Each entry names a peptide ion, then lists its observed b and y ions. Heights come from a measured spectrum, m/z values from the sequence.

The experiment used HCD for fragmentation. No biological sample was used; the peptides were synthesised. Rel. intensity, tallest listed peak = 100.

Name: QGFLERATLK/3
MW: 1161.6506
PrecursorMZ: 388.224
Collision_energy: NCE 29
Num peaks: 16
147.113 59 y1
186.087 1 b2
260.197 11 y2
294.695 14 y5²⁺
359.216 68 y6²⁺
361.245 4 y3
415.758 100 y7²⁺
432.282 5 y4
452.238 3 b8²⁺
489.293 22 y8²⁺
508.780 17 b9²⁺
517.803 25 y9²⁺
588.383 6 y5
717.425 10 y6
731.383 1 b6
830.509 7 y7

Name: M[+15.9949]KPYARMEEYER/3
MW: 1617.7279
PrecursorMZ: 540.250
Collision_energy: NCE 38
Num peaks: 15
175.119 14 y1
276.138 3 b2
304.162 1 y2
382.200 1 b6²⁺
467.225 5 y3
506.729 1 y7²⁺
542.248 6 y8²⁺
596.267 4 y4
623.780 9 y9²⁺
672.306 100 y10²⁺
725.310 2 y5
736.354 4 y11²⁺
856.351 3 y6
1012.452 1 y7
1023.475 1 b8

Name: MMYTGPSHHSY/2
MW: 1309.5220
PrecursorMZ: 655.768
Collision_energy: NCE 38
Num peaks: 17
182.081 14 y1
263.088 100 b2
269.113 17 y2
364.162 9 y6²⁺
392.672 12 y7²⁺
406.172 83 y3
426.152 13 b3
443.196 9 y8²⁺
524.728 3 y9²⁺
527.199 3 b4
543.231 30 y4
630.263 12 y5
727.316 33 y6
784.337 77 y7
885.385 70 y8
1048.448 42 y9
1179.489 9 y10

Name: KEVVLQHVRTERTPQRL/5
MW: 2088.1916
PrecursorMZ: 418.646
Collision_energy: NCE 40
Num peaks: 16
132.102 31 y1
257.161 5 y4²⁺
258.145 20 b2
288.203 14 y2
357.213 46 b3
385.735 15 y6²⁺
419.246 22 y10³⁺
450.257 20 y7²⁺
456.282 33 b4
464.932 50 y11³⁺
500.780 17 y8²⁺
507.618 100 y12³⁺
513.314 45 y4
545.313 69 y13³⁺
578.336 29 y14³⁺
614.362 15 y5

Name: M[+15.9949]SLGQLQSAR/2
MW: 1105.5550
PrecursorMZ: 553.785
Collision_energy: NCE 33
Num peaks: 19
175.119 8 y1
235.075 42 b2
246.156 5 y2
287.669 1 y5²⁺
333.188 21 y3
348.159 27 b3
351.698 1 y6²⁺
380.209 1 y7²⁺
405.180 2 b4
436.751 2 y8²⁺
461.247 28 y4
480.267 1 y9²⁺
533.239 2 b5
574.331 34 y5
646.323 1 b6
702.389 19 y6
759.411 100 y7
872.495 34 y8
959.527 15 y9

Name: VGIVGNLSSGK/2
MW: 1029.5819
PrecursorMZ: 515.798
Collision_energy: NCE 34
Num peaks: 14
147.113 4 y1
157.097 12 b2
204.134 8 y2
270.181 34 b3
291.166 18 y3
369.250 2 b4
378.198 27 y4
381.211 3 y8²⁺
491.282 14 y5
605.325 12 y6
662.347 100 y7
761.415 88 y8
874.499 8 y9
931.521 39 y10

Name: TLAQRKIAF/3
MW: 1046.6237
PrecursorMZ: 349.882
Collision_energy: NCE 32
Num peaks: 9
166.086 100 y1
215.139 9 b2
237.123 36 y2
381.735 7 y6²⁺
417.253 32 y7²⁺
473.795 6 y8²⁺
634.404 12 y5
762.462 19 y6
833.499 19 y7

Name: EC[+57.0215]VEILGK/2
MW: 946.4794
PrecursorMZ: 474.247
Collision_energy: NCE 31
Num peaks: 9
147.113 60 y1
204.134 100 y2
290.081 18 b2
317.218 83 y3
389.149 7 b3
409.726 12 y7²⁺
430.302 47 y4
559.345 89 y5
658.413 82 y6

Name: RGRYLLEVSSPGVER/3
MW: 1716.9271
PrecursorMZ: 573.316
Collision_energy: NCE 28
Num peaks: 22
175.119 96 y1
185.619 13 b3²⁺
267.151 6 b4²⁺
279.156 33 y5²⁺
322.672 8 y6²⁺
323.693 7 b5²⁺
380.235 10 b6²⁺
444.756 80 b7²⁺
460.251 7 y4
494.290 20 b8²⁺
537.806 16 b9²⁺
557.304 72 y5
581.322 49 b10²⁺
644.336 31 y6
658.359 49 b12²⁺
707.894 46 b13²⁺
731.368 65 y7
772.415 100 b14²⁺
781.420 24 y14²⁺
830.437 83 y8
959.479 15 y9
1072.563 5 y10

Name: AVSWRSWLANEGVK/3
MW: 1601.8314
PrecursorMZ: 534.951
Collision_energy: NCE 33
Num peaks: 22
147.113 10 y1
171.113 15 b2
246.181 3 y2
258.145 1 b3
303.203 8 y3
365.708 1 y7²⁺
432.245 3 y4
444.224 1 b4
529.283 2 b9²⁺
546.288 4 y5
580.315 3 y10²⁺
617.325 11 y6
673.354 9 y11²⁺
687.357 1 b6
716.870 100 y12²⁺
730.409 5 y7
766.404 5 y13²⁺
873.437 2 b7
916.489 1 y8
986.521 1 b8
1003.521 2 y9
1171.601 1 b10

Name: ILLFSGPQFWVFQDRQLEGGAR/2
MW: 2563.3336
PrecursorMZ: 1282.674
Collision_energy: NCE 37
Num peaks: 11
175.119 52 y1
227.175 100 b2
340.259 20 b3
360.199 73 y4
489.242 18 y5
602.326 12 y6
730.384 24 y7
781.397 9 y13²⁺
886.485 23 y8
995.998 9 y17²⁺
1990.988 9 y17

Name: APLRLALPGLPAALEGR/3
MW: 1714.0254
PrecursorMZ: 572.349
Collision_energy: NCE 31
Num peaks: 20
169.097 28 b2
175.119 7 y1
232.140 2 y2
282.181 26 b3
357.201 9 y7²⁺
361.183 1 y3
445.285 1 b9²⁺
474.267 2 y4
501.827 2 b10²⁺
545.304 3 y5
616.341 6 y6
713.394 13 y7
717.433 100 y14²⁺
735.488 3 b7
773.975 60 y15²⁺
822.501 4 y16²⁺
883.500 1 y9
889.562 5 b9
980.552 2 y10
1002.646 5 b10

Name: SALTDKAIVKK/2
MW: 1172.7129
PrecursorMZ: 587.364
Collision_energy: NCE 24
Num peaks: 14
147.113 100 y1
159.076 15 b2
272.160 25 b3
275.208 37 y2
488.235 24 b5
508.329 60 y9²⁺
543.848 30 y10²⁺
686.492 36 y6
800.451 26 b8
801.519 22 y7
899.520 99 b9
902.567 63 y8
1015.651 25 y9
1027.615 82 b10